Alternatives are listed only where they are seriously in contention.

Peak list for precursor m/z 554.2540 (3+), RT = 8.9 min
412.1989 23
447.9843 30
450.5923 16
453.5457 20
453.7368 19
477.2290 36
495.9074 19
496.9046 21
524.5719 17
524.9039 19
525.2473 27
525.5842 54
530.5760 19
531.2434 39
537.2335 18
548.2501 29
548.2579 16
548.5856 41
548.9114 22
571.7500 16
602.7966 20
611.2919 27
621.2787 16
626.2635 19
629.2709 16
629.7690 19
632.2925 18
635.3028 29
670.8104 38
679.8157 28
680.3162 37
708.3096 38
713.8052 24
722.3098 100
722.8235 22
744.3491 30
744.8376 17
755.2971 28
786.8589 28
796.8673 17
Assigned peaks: 453.7368 y_8(2+) | 611.2919 y_11(2+) +GEE | 679.8157 y_12(2+) +H | 477.2290 y_13(3+) +A | 525.2473 y_15(3+) +SG | 626.2635 b_7 | 755.2971 b_8 +E | 629.2709 b_13(2+) | 722.3098 b_14(2+) +W | 670.8104 y_12-H2O(2+) | 713.8052 b_14-NH3(2+) | 548.2501 precursor-H2O(3+) | 548.5856 precursor-NH3(3+) | 629.7690 b_13(2+) isotope | 680.3162 y_12(2+) isotope
ID: SSGAHGEEGSARMWKA (confidence 90%)
Molecular formula: C68H105N23O24S | Precursor error: -1.3 ppm | Explained intensity: 45% | Backbone bonds with an ion: 8 of 15 | Measured neutral mass: 1659.740 Da

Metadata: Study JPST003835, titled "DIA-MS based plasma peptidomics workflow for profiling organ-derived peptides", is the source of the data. The sample is from Mus musculus. The sample: material: liver; extract: endogenous peptide extract. No digest: the peptides were measured without adding a protease. Instrument = timsTOF HT.